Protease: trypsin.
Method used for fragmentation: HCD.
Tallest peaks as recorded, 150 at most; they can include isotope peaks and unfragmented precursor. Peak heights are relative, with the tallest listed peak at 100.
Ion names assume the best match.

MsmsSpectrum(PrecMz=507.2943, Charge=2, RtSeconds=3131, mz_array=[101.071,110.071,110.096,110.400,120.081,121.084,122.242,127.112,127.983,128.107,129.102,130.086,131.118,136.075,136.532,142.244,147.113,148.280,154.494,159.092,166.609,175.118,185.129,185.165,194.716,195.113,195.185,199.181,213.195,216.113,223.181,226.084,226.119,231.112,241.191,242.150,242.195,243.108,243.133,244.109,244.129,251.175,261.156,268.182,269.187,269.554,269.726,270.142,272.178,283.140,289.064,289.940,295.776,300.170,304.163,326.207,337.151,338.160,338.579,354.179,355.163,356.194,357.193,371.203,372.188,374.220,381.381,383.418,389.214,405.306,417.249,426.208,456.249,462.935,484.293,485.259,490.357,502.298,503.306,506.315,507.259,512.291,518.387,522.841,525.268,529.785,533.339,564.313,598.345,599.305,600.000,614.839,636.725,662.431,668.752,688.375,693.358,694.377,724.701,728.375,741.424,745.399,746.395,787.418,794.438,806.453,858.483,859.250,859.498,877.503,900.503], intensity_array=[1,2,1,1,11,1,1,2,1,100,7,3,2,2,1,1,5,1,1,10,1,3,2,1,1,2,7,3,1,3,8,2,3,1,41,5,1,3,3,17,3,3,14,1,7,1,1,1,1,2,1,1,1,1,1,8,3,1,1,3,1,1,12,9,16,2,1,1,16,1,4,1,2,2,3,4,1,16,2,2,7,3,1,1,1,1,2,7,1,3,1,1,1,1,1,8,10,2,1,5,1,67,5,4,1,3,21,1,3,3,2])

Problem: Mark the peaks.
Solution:
y1: 147.113
y2: 261.156
y3: 389.214
y4: 502.298
y5: 688.375
y6: 745.399
y7: 858.483
b2: 269.187
b3: 326.207
b4: 512.291
y1-H2O: 129.102
y1-NH3: 130.086
y2-NH3: 244.129
y3-H2O: 371.203
y3-NH3: 372.188
y6-NH3: 728.375
b2-H2O: 251.175
a1: 128.107
a2: 241.191
a4: 484.293
internal GW-CO: 216.113
internal IQ: 242.150
internal QN: 243.108
internal GW: 244.109
internal WI-CO: 272.178
internal WI: 300.170
internal IQN: 356.194
internal LGW: 357.193
imm. Q: 101.071
imm. W: 159.092
a2 isotope: 242.195
y4 isotope: 503.306

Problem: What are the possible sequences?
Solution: (+42.01)-LLGWIQNK
ID confidence: confident

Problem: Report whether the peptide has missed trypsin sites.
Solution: None were missed.

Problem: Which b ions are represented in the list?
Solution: b2, b3 and b4.

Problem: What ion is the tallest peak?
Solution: m/z: 128.107 | Ion: a1 | Description: the first residue (L), charge 1+, minus CO